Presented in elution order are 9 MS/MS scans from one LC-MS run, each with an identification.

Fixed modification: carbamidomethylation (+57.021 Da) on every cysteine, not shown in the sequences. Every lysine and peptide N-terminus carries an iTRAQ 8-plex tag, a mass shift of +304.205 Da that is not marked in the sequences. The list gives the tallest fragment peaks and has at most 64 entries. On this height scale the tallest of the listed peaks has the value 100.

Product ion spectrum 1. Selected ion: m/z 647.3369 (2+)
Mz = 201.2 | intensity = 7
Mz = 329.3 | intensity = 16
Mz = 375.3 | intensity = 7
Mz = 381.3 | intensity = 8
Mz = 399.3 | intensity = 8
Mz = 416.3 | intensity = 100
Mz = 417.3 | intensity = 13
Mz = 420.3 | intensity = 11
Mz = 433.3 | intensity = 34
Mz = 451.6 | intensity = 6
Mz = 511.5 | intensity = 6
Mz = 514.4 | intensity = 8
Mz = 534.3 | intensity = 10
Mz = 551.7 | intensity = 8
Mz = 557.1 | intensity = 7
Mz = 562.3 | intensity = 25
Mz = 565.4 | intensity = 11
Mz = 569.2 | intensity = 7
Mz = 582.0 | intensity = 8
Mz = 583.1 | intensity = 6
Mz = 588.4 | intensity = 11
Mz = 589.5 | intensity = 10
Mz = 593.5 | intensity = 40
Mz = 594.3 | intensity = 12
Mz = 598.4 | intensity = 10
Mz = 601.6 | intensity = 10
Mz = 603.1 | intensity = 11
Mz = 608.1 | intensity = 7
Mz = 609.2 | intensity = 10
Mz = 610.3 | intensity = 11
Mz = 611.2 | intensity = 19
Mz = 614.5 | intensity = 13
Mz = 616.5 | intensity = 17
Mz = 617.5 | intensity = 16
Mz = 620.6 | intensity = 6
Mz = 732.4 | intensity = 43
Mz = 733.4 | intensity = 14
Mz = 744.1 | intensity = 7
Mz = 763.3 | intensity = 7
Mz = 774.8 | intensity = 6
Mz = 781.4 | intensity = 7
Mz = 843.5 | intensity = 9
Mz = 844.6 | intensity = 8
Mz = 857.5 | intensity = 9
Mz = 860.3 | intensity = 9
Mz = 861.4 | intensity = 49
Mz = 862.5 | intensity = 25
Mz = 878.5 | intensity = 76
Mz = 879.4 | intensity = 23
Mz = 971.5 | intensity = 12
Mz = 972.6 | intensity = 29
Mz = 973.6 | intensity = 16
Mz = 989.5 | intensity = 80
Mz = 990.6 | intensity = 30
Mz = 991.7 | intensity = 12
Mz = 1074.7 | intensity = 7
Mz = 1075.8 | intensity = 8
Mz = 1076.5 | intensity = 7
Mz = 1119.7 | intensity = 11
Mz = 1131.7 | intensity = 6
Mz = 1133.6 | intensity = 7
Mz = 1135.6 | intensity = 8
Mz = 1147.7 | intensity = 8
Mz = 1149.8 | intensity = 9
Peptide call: QESGGDLQR (firm, 99%)
Modified residues: only the fixed ones; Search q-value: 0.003; Order not fixed by the main ion series: S3-G4, L7-Q8
Ions assigned: 399.3 [y3-NH3]; 416.3 [y3]; 417.3 [y3 isotope]; 433.3 [b1]; 514.4 [y4-NH3]; 534.3 [a2]; 562.3 [b2]; 588.4 [y5]; 732.4 [y7]; 733.4 [y7 isotope]; 763.3 [b5]; 843.5 [y8-H2O]; 861.4 [y8]; 862.5 [y8 isotope]; 878.5 [b6]; 879.4 [b6 isotope]; 1119.7 [b8]

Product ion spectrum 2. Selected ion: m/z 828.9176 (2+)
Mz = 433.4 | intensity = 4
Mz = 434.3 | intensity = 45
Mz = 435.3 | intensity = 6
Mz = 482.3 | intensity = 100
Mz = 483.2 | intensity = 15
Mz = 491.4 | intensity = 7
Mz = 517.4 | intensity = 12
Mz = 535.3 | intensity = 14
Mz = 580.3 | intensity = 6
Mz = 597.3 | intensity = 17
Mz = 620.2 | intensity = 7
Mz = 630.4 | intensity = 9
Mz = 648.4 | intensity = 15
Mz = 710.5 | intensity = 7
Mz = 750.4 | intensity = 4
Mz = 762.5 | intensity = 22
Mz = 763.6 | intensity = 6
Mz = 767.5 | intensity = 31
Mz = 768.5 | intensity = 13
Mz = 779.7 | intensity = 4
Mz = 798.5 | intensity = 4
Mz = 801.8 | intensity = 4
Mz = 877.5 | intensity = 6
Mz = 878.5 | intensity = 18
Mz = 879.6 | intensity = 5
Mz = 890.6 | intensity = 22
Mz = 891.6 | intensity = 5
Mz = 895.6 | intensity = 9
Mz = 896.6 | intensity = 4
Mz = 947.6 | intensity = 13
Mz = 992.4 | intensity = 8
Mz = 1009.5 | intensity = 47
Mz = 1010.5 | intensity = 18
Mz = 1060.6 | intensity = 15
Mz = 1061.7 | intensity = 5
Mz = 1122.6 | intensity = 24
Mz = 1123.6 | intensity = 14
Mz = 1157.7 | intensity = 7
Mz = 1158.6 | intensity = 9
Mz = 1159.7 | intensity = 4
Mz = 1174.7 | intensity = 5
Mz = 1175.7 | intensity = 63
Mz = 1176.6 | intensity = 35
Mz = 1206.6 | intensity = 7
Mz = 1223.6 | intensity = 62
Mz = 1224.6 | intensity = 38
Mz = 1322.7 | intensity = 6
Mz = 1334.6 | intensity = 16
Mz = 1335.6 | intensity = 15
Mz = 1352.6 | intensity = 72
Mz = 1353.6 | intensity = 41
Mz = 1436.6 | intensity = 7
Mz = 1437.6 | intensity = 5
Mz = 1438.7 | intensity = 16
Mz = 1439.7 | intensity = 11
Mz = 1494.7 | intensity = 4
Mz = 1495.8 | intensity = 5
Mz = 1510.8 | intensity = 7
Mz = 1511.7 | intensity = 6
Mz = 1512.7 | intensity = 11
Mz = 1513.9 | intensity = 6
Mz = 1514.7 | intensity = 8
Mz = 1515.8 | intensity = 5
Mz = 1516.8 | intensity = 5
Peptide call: ETLNQGLDFCR (firm, 99%)
Modified residues: only the fixed ones; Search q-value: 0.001; Order not fixed by the main ion series: C10-R11
Ions assigned: 434.3 [b1]; 435.3 [b1 isotope]; 482.3 [y3]; 483.2 [y3 isotope]; 517.4 [b2-H2O]; 535.3 [b2]; 580.3 [y4-NH3]; 597.3 [y4]; 630.4 [b3-H2O]; 648.4 [b3]; 710.5 [y5]; 750.4 [y6-NH3]; 762.5 [b4]; 763.6 [b4 isotope]; 767.5 [y6]; 768.5 [y6 isotope]; 877.5 [y7-H2O]; 878.5 [y7-NH3]; 879.6 [y7-NH3 isotope]; 890.6 [b5]; 891.6 [b5 isotope]; 895.6 [y7]; 896.6 [y7 isotope]; 947.6 [b6]; 992.4 [y8-NH3]; 1009.5 [y8]; 1010.5 [y8 isotope]; 1060.6 [b7]; 1061.7 [b7 isotope]; 1122.6 [y9]; 1123.6 [y9 isotope]; 1157.7 [b8-H2O]; 1158.6 [b8-NH3]; 1159.7 [b8-NH3 isotope]; 1175.7 [b8]; 1176.6 [b8 isotope]; 1206.6 [y10-NH3]; 1223.6 [y10]; 1224.6 [y10 isotope]; 1322.7 [b9]

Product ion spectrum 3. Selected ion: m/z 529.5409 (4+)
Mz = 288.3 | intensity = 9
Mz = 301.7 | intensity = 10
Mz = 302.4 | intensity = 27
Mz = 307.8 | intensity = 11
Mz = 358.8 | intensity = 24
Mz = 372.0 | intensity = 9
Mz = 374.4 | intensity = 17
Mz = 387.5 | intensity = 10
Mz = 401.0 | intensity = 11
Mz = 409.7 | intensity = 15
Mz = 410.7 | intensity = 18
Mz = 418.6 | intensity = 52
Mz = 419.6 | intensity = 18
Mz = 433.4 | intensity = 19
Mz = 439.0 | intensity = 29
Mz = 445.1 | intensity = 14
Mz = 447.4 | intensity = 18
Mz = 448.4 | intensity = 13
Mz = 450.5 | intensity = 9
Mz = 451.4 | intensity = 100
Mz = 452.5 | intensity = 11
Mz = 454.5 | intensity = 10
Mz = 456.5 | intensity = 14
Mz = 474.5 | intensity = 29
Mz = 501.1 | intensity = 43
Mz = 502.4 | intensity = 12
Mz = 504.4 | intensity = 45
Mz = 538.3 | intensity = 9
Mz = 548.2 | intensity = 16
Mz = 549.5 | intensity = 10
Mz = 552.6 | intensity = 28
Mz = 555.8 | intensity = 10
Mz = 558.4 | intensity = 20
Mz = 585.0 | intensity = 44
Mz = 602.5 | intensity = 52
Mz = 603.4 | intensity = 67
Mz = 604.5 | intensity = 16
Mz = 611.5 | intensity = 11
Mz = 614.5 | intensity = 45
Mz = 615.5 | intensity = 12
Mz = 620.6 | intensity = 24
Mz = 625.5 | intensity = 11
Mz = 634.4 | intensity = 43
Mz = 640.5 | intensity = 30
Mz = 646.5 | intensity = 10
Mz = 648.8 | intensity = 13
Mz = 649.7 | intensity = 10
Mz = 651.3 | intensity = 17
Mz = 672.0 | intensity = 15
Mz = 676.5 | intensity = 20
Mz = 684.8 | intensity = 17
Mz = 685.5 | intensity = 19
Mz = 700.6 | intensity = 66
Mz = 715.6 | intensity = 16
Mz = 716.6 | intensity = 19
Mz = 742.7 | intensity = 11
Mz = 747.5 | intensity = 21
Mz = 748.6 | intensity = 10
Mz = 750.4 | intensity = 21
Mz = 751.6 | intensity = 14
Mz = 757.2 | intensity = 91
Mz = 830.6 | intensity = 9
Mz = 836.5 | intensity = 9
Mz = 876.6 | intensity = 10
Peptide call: QAVIGNLDEEQYK (firm, 99%)
Modified residues: only the fixed ones; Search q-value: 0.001; Order not fixed by the main ion series: N6-L7, D8-Q11
Ions assigned: 433.4 [b1]; 451.4 [y1]; 452.5 [y1 isotope]; 501.1 [b7++]; 504.4 [b2]; 558.4 [y6++ or b8++]; 603.4 [b3]; 604.5 [b3 isotope]; 614.5 [y2]; 615.5 [y2 isotope]; 672.0 [y8++]; 700.6 [y9++]; 716.6 [b4]; 742.7 [y3 or b11-H2O++]; 757.2 [y10++]

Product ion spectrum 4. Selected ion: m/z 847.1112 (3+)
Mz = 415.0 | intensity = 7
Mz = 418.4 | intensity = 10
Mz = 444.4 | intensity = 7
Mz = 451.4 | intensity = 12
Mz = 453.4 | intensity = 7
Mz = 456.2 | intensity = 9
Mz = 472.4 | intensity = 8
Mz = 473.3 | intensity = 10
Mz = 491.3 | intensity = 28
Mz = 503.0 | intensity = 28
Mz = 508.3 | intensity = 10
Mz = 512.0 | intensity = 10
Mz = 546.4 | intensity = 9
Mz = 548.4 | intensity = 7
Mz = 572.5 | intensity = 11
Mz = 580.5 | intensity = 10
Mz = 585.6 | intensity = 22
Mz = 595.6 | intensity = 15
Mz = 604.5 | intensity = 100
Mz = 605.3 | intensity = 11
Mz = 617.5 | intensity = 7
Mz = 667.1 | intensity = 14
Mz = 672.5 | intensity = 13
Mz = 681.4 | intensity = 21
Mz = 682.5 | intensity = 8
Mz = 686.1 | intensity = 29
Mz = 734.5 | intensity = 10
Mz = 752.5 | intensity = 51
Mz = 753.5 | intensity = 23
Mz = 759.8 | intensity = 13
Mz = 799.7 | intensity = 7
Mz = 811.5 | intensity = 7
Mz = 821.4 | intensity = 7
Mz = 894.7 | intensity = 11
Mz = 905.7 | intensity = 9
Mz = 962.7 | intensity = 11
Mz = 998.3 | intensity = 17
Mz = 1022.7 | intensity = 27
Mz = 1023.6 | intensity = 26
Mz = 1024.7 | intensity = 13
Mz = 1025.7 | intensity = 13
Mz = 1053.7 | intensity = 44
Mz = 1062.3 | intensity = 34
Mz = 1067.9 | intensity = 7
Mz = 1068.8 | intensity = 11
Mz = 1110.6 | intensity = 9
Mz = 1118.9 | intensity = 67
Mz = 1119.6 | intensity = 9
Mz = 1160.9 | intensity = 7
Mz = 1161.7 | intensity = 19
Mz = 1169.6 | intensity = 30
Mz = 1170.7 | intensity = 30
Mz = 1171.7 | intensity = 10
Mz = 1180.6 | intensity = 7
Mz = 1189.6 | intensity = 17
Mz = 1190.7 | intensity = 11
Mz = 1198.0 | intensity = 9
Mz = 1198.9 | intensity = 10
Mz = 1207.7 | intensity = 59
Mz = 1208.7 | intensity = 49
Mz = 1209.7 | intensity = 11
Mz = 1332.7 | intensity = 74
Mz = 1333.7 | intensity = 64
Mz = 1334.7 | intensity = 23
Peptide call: SVPM(ox)STVFYPSDGVATEK (firm, 99%)
Modified residues: oxidation on M4; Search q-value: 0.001; Order not fixed by the main ion series: S1-V2, P3-V7, S11-V14
Ions assigned: 451.4 [y1]; 473.3 [b2-H2O]; 491.3 [b2]; 580.5 [y2]; 604.5 [y9++]; 667.1 [b9++]; 681.4 [y3]; 682.5 [y3 isotope]; 686.1 [y10++]; 734.5 [y4-H2O]; 752.5 [y4]; 753.5 [y4 isotope]; 1022.7 [b7]; 1110.6 [y8]; 1169.6 [b8]; 1189.6 [y9-H2O]; 1190.7 [y9-H2O isotope]; 1207.7 [y9]; 1208.7 [y9 isotope]; 1332.7 [b9]; 1333.7 [b9 isotope]

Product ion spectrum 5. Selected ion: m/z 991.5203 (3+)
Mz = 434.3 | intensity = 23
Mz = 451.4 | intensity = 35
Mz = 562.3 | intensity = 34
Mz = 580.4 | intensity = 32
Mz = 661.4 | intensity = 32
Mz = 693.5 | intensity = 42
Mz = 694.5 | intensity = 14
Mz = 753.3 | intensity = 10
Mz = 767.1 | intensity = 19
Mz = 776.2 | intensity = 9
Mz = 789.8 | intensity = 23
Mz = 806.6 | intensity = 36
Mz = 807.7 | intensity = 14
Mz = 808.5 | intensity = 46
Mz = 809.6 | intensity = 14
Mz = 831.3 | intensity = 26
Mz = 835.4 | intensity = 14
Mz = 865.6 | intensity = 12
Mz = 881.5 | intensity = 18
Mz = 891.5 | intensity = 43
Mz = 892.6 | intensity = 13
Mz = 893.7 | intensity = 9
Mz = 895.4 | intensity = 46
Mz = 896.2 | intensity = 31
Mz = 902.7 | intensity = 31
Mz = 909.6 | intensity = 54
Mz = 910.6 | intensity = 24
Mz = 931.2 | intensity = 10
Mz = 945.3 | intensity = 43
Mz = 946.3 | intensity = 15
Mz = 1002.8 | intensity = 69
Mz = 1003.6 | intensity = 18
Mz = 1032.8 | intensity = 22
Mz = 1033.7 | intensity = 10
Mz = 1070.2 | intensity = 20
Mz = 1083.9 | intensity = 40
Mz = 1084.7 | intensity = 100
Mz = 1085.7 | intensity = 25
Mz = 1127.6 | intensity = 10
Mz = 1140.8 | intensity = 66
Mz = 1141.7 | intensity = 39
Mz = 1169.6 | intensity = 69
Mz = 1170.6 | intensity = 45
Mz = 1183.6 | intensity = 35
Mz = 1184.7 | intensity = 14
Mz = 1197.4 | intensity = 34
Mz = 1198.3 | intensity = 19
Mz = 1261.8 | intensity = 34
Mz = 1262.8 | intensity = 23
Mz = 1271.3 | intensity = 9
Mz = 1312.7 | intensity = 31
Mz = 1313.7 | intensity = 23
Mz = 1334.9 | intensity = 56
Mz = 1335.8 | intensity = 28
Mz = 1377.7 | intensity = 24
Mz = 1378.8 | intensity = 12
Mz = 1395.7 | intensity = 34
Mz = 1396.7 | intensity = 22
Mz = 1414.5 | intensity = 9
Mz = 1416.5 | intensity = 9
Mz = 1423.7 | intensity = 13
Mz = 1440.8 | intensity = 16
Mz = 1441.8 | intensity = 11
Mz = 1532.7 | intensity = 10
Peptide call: EQVFTPYPEHQEVDYLIEK (firm, 99%)
Modified residues: only the fixed ones; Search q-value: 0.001; Order not fixed by the main ion series: P6-Y7, P8-E9
Ions assigned: 434.3 [b1]; 451.4 [y1]; 562.3 [b2]; 580.4 [y2]; 661.4 [b3]; 693.5 [y3]; 694.5 [y3 isotope]; 767.1 [b10++]; 789.8 [y10++]; 806.6 [y4]; 807.7 [y4 isotope]; 808.5 [b4]; 809.6 [b4 isotope]; 831.3 [b11++]; 881.5 [a5]; 891.5 [b5-H2O]; 892.6 [b5-H2O isotope]; 895.4 [b12++]; 902.7 [y12++]; 909.6 [b5]; 910.6 [b5 isotope]; 945.3 [b13++]; 1002.8 [b14++]; 1032.8 [y14++]; 1083.9 [b15++]; 1084.7 [y6]; 1085.7 [y6 isotope]; 1140.8 [b16++]; 1169.6 [b7]; 1170.6 [b7 isotope]; 1183.6 [y7]; 1184.7 [y7 isotope]; 1197.4 [b17++]; 1261.8 [b18++]; 1312.7 [y8]; 1313.7 [y8 isotope]; 1377.7 [b9-H2O]; 1378.8 [b9-H2O isotope]; 1395.7 [b9]; 1396.7 [b9 isotope]; 1440.8 [y9]; 1441.8 [y9 isotope]; 1532.7 [b10]

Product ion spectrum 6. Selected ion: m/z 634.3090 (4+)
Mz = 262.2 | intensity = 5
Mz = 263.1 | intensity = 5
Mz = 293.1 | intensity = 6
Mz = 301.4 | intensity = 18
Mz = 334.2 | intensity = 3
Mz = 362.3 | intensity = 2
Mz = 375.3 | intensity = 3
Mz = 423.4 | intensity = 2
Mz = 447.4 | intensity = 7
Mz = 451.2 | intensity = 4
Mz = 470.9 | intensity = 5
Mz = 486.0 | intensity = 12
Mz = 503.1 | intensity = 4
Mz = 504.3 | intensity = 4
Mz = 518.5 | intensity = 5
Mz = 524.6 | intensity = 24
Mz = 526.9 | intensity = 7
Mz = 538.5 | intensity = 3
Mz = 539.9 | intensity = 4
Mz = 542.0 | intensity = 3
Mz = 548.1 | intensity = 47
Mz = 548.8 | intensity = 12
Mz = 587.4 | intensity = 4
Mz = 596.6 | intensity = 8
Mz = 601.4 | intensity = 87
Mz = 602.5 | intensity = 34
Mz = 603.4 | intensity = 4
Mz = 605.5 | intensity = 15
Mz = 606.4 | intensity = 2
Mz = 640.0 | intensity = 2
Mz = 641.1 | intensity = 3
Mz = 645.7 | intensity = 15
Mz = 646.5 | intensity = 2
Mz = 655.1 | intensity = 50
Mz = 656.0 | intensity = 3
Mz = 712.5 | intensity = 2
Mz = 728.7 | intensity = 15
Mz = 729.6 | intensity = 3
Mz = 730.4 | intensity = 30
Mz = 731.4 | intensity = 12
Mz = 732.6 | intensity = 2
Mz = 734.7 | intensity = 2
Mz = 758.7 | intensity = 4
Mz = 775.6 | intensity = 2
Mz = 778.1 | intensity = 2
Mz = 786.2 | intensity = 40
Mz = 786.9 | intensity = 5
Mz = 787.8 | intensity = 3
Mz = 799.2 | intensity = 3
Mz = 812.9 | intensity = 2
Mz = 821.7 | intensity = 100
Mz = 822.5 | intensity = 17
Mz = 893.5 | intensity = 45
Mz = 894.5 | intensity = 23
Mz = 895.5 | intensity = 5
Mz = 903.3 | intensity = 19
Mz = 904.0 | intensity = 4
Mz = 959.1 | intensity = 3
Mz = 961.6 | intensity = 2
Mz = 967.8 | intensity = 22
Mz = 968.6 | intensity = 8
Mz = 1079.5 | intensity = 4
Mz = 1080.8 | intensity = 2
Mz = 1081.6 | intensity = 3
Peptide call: FFDHSGTLVM(ox)DAYEPEISR (firm, 99%)
Modified residues: oxidation on M10; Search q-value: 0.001; Order not fixed by the main ion series: F1-T7, L8-V9, S18-R19
Ions assigned: 262.2 [y2]; 301.4 [y5++]; 375.3 [y3]; 504.3 [y4]; 548.8 [b7++]; 601.4 [y5]; 602.5 [y5 isotope]; 605.5 [b8++ or y10-NH3++]; 655.1 [b9++]; 712.5 [y6-H2O]; 728.7 [b10++]; 730.4 [y6]; 731.4 [y6 isotope]; 786.2 [b11++]; 821.7 [b12++]; 893.5 [y7]; 894.5 [y7 isotope]; 903.3 [b13++]; 967.8 [b14++]; 1079.5 [y9]; 1080.8 [b16++]

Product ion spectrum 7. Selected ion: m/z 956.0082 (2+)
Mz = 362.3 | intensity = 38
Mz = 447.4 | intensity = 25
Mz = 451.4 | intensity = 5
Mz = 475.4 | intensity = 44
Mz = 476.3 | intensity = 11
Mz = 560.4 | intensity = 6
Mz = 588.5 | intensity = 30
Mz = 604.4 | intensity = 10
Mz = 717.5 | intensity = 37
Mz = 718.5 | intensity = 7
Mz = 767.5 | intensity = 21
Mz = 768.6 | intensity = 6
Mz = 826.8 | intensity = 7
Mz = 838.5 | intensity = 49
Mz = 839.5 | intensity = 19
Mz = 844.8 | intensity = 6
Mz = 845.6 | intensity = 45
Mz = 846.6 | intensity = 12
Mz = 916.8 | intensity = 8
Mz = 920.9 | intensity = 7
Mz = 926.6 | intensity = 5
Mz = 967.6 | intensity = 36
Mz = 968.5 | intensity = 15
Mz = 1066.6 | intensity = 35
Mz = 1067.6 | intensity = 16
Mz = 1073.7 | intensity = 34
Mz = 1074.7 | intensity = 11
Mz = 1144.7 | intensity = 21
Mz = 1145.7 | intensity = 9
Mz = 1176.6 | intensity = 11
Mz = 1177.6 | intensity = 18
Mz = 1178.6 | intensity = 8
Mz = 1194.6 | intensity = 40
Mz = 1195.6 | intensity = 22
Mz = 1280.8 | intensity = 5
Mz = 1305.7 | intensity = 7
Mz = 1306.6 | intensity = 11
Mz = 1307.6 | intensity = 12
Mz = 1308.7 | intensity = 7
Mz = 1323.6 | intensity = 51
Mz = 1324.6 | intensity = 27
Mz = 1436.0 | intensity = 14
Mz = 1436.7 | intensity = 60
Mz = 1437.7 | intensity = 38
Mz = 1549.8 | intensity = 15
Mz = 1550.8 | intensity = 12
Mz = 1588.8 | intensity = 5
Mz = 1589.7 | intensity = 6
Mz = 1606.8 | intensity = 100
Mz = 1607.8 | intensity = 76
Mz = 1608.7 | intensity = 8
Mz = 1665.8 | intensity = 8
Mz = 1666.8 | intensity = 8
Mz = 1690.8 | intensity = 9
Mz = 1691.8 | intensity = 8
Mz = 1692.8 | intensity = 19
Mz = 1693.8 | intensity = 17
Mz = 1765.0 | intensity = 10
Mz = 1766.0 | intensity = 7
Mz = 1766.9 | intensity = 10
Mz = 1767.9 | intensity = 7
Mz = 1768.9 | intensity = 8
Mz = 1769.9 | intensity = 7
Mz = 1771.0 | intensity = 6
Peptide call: GILEQVEAYQTEAR (firm, 99%)
Modified residues: only the fixed ones; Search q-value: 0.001; Order not fixed by the main ion series: T11-E12, A13-R14
Ions assigned: 362.3 [b1]; 447.4 [a2]; 475.4 [b2]; 476.3 [y4]; 560.4 [a3]; 588.5 [b3]; 604.4 [y5]; 717.5 [b4]; 718.5 [b4 isotope]; 767.5 [y6]; 768.6 [y6 isotope]; 838.5 [y7]; 839.5 [y7 isotope]; 845.6 [b5]; 846.6 [b5 isotope]; 926.6 [b6-H2O]; 967.6 [y8]; 968.5 [y8 isotope]; 1066.6 [y9]; 1067.6 [y9 isotope]; 1073.7 [b7]; 1074.7 [b7 isotope]; 1144.7 [b8]; 1145.7 [b8 isotope]; 1176.6 [y10-H2O]; 1177.6 [y10-NH3]; 1178.6 [y10-NH3 isotope]; 1194.6 [y10]; 1195.6 [y10 isotope]; 1305.7 [y11-H2O]; 1306.6 [y11-NH3]; 1307.6 [b9]; 1308.7 [b9 isotope]; 1323.6 [y11]; 1324.6 [y11 isotope]; 1436.7 [y12]; 1437.7 [y12 isotope]; 1549.8 [y13]; 1550.8 [y13 isotope]; 1665.8 [b12]; 1666.8 [b12 isotope]

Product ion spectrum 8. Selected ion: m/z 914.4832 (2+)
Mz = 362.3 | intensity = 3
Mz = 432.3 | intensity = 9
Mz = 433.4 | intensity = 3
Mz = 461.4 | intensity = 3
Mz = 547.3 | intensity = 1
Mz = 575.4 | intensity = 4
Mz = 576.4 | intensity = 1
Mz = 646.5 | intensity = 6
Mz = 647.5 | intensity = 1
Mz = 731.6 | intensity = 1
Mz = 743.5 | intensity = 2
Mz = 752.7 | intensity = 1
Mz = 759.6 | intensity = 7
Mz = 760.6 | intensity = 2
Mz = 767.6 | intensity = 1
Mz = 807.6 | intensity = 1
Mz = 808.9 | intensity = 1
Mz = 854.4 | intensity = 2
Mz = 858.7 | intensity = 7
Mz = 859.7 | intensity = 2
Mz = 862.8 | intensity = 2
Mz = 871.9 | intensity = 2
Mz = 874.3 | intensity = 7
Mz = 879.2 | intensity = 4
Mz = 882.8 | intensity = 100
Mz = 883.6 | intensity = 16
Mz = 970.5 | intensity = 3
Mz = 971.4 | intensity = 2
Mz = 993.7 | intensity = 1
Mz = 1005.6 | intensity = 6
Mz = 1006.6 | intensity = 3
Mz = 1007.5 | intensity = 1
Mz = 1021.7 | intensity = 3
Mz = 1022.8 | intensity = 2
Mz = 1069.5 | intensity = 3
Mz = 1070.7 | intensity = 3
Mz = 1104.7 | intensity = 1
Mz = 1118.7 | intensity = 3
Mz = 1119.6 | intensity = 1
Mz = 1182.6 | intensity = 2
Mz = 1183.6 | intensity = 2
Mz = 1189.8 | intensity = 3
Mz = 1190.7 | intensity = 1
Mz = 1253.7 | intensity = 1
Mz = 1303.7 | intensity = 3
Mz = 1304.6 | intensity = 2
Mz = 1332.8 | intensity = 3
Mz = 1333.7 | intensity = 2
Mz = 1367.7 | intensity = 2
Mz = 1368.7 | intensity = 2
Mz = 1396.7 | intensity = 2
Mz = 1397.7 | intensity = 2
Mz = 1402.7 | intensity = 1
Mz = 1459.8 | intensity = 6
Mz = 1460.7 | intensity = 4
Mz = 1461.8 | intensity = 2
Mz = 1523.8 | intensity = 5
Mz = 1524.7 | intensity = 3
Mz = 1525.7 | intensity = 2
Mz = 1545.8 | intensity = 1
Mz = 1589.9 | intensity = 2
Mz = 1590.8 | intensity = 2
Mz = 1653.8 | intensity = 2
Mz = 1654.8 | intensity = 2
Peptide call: GVNAIVYM(ox)IDAADR (firm, 99%)
Modified residues: oxidation on M8; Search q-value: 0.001; Order not fixed by the main ion series: M8-D10, A11-R14
Ions assigned: 362.3 [b1]; 432.3 [y4]; 461.4 [b2]; 575.4 [b3]; 576.4 [b3 isotope]; 646.5 [b4]; 647.5 [b4 isotope]; 759.6 [b5]; 760.6 [b5 isotope]; 858.7 [b6]; 859.7 [b6 isotope]; 970.5 [y8]; 971.4 [y8 isotope]; 1021.7 [b7]; 1022.8 [b7 isotope]; 1069.5 [y9]; 1070.7 [y9 isotope]; 1367.7 [y12]; 1368.7 [y12 isotope]; 1396.7 [b10]; 1397.7 [b10 isotope]

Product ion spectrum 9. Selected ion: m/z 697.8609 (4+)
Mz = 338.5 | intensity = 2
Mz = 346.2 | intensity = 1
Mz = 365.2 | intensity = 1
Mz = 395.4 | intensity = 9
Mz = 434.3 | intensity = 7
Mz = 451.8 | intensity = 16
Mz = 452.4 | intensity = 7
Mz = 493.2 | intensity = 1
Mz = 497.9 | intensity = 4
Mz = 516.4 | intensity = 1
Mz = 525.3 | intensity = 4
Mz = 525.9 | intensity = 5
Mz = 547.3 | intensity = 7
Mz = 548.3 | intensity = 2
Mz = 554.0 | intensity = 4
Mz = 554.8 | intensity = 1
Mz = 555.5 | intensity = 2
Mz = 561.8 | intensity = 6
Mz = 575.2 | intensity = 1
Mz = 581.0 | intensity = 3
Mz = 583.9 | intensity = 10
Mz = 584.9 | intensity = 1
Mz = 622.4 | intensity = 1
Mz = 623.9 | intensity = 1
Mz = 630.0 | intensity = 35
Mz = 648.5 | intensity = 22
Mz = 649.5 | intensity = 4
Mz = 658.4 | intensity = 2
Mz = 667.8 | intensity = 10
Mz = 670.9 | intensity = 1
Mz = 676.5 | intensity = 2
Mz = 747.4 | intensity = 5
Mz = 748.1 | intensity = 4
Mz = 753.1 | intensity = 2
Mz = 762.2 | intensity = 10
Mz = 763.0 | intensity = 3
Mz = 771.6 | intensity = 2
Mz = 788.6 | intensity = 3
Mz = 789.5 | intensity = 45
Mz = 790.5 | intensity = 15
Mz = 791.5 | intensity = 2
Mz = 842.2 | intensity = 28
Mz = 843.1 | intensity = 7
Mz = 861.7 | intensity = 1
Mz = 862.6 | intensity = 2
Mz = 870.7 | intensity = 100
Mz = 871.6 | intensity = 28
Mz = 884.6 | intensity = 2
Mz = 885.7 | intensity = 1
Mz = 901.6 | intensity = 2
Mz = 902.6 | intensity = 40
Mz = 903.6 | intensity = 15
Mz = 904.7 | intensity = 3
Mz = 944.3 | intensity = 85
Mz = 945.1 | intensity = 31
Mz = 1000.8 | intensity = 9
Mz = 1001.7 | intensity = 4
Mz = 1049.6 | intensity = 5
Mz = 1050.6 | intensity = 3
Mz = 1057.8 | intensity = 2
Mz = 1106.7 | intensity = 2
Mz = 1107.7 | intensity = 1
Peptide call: ELELLFGCQVEGDAAETPPRPR (firm, 99%)
Modified residues: only the fixed ones; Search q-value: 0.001; Order not fixed by the main ion series: Q9-V10, G12-D13, A14-P18, P19-R22
Ions assigned: 395.4 [b4++]; 434.3 [b1]; 451.8 [b5++]; 497.9 [y9++]; 525.3 [y4]; 547.3 [b2]; 548.3 [b2 isotope]; 583.9 [y11++]; 630.0 [y17+++]; 648.5 [y12++]; 667.8 [y18+++]; 676.5 [b3]; 762.2 [y14++]; 789.5 [b4]; 790.5 [b4 isotope]; 842.2 [y15++]; 870.7 [y16++]; 884.6 [b5-H2O]; 885.7 [b5-H2O isotope]; 902.6 [b5]; 903.6 [b5 isotope]; 944.3 [y17++]; 1000.8 [y18++]; 1049.6 [b6]; 1050.6 [b6 isotope]

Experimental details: This sample is of Rattus rattus origin. Recorded for this sample: material: INS-1E insulinoma cells; strain: INS-1E. Proteins were cut into peptides with trypsin. Instrument: LTQ Orbitrap Velos, CID. MS2 resolution: low (0.5 m/z tolerance).